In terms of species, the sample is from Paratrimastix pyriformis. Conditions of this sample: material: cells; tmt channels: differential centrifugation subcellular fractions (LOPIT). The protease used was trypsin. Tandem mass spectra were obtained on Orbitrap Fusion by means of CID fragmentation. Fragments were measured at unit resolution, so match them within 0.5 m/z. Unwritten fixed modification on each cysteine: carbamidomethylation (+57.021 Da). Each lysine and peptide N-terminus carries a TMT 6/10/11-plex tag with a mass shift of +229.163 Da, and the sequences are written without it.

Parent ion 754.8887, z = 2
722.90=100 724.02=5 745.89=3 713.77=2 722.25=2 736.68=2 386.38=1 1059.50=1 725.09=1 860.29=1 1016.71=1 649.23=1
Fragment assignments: {"precursor-H2O^2+": 745.89}
Candidate peptides:
* GVGAM(ox)AQGVGSSSR [tentative]
Neutral mass: 1507.763 Da